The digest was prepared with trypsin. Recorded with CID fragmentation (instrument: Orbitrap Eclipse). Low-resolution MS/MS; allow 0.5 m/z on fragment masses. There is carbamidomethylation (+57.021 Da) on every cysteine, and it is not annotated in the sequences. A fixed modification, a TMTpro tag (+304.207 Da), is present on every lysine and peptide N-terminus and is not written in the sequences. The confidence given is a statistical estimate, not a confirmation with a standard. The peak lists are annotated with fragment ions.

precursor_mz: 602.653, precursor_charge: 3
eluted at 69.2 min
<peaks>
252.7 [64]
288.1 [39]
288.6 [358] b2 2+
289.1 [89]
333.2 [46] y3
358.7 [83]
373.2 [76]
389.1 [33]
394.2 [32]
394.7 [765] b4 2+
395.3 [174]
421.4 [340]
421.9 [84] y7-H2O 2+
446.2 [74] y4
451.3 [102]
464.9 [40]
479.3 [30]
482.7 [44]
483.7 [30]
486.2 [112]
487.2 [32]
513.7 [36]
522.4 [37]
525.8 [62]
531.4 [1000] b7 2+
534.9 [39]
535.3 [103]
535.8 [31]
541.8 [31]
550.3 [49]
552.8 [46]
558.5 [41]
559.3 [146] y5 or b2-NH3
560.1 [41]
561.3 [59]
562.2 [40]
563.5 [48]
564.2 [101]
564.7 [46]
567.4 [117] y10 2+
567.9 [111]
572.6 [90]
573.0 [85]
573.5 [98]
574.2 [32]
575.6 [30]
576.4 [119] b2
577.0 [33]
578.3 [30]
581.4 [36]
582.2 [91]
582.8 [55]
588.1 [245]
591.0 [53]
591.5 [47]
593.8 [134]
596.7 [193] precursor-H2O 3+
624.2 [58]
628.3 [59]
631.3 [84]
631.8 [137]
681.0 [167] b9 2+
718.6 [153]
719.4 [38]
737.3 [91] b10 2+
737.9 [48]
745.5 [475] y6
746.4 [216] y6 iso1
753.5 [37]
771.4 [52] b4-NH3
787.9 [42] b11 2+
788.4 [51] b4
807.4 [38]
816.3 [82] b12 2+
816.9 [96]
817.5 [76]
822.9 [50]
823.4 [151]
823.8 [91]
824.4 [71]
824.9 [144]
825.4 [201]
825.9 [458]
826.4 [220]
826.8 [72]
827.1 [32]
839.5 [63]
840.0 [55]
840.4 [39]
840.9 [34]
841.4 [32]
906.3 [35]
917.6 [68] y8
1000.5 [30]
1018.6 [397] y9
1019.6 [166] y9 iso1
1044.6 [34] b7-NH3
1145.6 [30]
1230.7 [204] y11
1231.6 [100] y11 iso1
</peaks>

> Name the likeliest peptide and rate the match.
RDPDTGDWLLTGR 0.99

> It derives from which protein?
Butyryl-CoA dehydrogenase (KY5_3581c, A0A291QA75), residues 155 to 167.

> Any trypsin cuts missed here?
Yes: after R1 (1 in all).

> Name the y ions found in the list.
y3, y4, y6, y8, y9, y10 and y11.

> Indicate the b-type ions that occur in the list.
b2, b4, b7, b9, b10, b11 and b12.